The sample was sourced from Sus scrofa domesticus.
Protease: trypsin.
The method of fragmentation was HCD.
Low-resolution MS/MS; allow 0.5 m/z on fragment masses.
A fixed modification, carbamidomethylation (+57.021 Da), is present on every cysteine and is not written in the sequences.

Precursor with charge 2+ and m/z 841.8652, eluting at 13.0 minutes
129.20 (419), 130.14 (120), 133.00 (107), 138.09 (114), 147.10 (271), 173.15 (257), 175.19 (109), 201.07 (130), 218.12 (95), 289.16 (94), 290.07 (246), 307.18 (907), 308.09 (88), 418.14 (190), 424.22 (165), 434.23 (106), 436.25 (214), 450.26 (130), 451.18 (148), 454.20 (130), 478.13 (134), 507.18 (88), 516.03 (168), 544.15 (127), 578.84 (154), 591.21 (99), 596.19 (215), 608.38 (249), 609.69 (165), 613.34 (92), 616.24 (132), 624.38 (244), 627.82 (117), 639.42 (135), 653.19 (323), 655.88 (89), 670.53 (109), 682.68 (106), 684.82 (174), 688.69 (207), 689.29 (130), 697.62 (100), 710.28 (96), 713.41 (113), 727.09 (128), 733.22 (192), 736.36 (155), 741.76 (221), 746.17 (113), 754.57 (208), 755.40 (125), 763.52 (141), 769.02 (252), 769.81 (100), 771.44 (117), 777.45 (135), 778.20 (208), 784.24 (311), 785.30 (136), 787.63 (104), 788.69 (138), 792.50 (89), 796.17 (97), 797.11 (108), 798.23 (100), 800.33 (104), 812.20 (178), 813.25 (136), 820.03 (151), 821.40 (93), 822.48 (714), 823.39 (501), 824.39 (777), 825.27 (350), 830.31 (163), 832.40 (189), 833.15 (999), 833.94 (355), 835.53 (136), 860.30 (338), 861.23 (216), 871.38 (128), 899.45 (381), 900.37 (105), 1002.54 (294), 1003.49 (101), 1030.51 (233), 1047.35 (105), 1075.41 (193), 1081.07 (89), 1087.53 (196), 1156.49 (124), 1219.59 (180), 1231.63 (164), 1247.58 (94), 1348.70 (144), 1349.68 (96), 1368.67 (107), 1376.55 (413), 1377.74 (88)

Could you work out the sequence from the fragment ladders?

Precursor: m/z 841.8652; charge: 2+; neutral mass: 1681.716 Da.

The y ladder begins at 19.018 (water plus a proton) and is read from the C-terminus:
y1 147.10: +128.08 = K/Q
y2 307.18: +160.08 = C(+57.02)
y3 436.25: +129.07 = E
y4 596.19: +159.94 = C(+57.02)
y5 653.19: +57.00 = G
y6 784.24: +131.05 = M
y8 1075.41: +291.17 = a gap that may be C(+57.02) + M, or K/Q + Y (this step gives no order)
y9 1231.63: +156.22 = R
y10 1368.67: +137.04 = H
From the final y ion to the full peptide (MH+): 314.05 = a gap that may be K/Q + W (this step gives no order)

b-ion series, N-terminus onward, starting at 1.007 (a proton):
b2 201.07: +200.06 = a gap that may be A + E, or L/I + S, or T + V (this step gives no order)
b ion 608.38: +407.31 = residues left unassigned
b ion 771.44: +163.06 = Y
b ion 899.45: +128.01 = K/Q
b ion 1030.51: +131.06 = M
b ion 1087.53: +57.02 = G
b ion 1247.58: +160.05 = C(+57.02)
b ion 1376.55: +128.97 = E
Last b ion to MH+ minus water: 288.16 = a gap that may be C(+57.02) + K/Q (this step gives no order)

b 201.07 plus y 1368.67 differs from the neutral mass plus two protons by 113.99 = N

Partial sequence: <gap 200.06>NHRY(K/Q)MGCEC(K/Q).

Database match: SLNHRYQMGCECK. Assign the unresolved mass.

The gap of 200.06 is SL, calculated 200.116.
Whole peptide: calculated 1681.712 Da, measured 1681.716.

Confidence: very high, 99%
Annotation:
  129.20 y1-18
  147.10 y1
  173.15 a2
  201.07 b2
  289.16 y2-18
  290.07 y2-17
  307.18 y2
  418.14 y3-18
  424.22 a4
  434.23 b4-18
  436.25 y3
  591.21 b5-17
  596.19 y4
  608.38 b5
  616.24 y9(2+)
  653.19 y5
  684.82 y10(2+)
  741.76 y11(2+)
  771.44 b6
  784.24 y6
  785.30 y6 13C
  833.15 parent-18(2+)
  899.45 b7
  900.37 b7 13C
  1030.51 b8
  1075.41 y8
  1087.53 b9
  1231.63 y9
  1247.58 b10
  1368.67 y10
  1376.55 b11
  1377.74 b11 13C